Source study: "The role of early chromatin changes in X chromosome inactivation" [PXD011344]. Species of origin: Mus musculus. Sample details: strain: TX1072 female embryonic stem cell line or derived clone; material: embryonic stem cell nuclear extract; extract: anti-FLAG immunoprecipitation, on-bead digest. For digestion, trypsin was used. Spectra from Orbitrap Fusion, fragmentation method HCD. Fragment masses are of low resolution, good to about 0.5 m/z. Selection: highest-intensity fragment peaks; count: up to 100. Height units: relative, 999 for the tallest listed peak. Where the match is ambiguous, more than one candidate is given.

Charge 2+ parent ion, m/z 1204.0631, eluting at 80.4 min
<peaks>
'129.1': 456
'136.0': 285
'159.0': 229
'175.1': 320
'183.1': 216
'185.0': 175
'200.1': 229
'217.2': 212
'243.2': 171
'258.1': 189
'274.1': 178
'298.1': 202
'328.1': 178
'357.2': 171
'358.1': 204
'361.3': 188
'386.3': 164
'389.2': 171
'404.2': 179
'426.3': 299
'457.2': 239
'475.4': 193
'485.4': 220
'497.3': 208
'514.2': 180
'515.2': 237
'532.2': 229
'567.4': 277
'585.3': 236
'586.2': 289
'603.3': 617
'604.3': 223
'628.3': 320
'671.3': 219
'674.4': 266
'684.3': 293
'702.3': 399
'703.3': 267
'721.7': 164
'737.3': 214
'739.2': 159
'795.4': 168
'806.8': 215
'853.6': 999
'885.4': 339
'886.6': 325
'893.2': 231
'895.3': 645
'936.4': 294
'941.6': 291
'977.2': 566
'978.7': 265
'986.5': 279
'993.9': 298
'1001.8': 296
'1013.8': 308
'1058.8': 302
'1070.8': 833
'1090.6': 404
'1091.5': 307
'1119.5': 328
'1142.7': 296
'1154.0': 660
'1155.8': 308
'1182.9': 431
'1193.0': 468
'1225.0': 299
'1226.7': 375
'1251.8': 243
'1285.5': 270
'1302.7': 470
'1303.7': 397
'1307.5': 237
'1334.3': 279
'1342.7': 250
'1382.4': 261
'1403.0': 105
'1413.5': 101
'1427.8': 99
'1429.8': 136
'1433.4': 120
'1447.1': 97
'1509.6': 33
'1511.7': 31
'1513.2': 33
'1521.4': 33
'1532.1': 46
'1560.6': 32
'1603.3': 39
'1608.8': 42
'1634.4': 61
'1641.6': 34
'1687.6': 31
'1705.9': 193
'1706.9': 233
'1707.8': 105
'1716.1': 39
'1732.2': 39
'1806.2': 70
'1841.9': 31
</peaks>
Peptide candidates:
* ASSSAQAVPPSSCDFSPGDLVWAK, probability 0.90
Elemental formula: C105H159N27O36S
Calculated monoisotopic mass: 2406.1162 Da
Share of listed intensity explained: 26%
Bond coverage: 7 of 23
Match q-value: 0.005
Protein match: DNA mismatch repair protein Msh6 (Msh6, P54276)
Protein positions: 76-99
Protein's organism: Mus musculus
Peak annotations:
885.4  y8
1119.5  y10
1511.7  y14
1608.8  y15
1705.9  y16
853.6  y16++
532.2  b6
603.3  b7
702.3  b8
129.1  y1-H2O
200.1  y2-H2O
485.4  y4-H2O
1687.6  y16-H2O
514.2  b6-H2O
515.2  b6-NH3
585.3  b7-H2O
586.2  b7-NH3
684.3  b8-H2O
674.4  a8
386.3  b5-H2O or y3-H2O
404.2  y3 or b5
604.3  b7 isotope
1706.9  y16 isotope